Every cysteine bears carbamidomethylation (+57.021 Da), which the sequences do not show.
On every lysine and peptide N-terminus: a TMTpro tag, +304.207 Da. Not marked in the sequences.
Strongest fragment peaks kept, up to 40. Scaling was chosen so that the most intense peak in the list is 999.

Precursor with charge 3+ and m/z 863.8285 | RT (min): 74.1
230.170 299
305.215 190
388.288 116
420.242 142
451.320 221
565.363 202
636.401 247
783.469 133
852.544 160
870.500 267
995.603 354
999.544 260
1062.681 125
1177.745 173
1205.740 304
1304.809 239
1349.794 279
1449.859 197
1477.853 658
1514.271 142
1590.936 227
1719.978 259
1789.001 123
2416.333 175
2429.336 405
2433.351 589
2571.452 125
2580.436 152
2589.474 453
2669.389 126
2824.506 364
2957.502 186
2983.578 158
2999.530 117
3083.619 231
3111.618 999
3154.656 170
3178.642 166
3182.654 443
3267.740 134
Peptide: DKPLTGEQIESFANK - very strong
Modifications: only the fixed ones | Theoretical neutral mass: 2588.4632 Da | Share of listed intensity explained: 40% | Bond coverage: 11 of 14 | Protein match: THO complex subunit 1 (Thoc1, A0ABK0LAE4) | Position in protein: 584-598 | Species: Rattus norvegicus | Precursor neutral mass: 2588.464 Da | Residues whose order the peaks leave open: P3-L4, T5-E7
Ion assignments: 451.320: y1, 565.363: y2, 636.401: y3, 783.469: y4, 870.500: y5, 999.544: y6, 420.242: b1, 852.544: b2, 1062.681: b4, 1349.794: b7, 1477.853: b8, 1590.936: b9, 1719.978: b10, 1789.001: b11-H2O, 1449.859: a8, 2589.474: precursor, 305.215: intact tag

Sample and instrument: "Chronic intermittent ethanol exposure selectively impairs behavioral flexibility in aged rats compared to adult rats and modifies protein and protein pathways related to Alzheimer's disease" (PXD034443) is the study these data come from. Organism: Rattus norvegicus. Sample details: material: hippocampus; time: young adult (8 weeks old at start); tmt mix: ethanol gavage and water gavage rats; fraction: 3. Peptides were generated by digestion with trypsin. Acquired on Q Exactive HF.